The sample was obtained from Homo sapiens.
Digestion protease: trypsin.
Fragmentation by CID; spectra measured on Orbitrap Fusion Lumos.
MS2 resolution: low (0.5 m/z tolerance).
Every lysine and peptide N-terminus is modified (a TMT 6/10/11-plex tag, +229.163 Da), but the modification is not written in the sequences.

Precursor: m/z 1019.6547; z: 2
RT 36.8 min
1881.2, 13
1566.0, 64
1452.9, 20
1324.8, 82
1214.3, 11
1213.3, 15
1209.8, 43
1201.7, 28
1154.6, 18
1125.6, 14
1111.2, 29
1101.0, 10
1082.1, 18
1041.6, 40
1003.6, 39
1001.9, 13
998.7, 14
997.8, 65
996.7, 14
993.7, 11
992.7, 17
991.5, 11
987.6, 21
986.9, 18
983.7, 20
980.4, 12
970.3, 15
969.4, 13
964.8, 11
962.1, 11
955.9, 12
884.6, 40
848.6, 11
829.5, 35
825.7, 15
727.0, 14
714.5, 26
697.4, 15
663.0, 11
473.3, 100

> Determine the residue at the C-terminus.
Lysine [K].

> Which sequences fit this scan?
1. LAIKLPDDQIPK [99%]

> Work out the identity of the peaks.
473.3 (y2) | 1324.8 (b8) | 997.8 (b5) | 1566.0 (b10) | 1209.8 (b7) | 1041.6 (y7) | 884.6 (b4) | 829.5 (y5) | 714.5 (y4) | 1452.9 (b9) | 1154.6 (y8) | 697.4 (y4-NH3) | 998.7 (b5 M+1) | 727.0 (b9++) | 663.0 (b8++) | 848.6 (y11++)

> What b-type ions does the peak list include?
b4, b5, b7, b8, b9 and b10.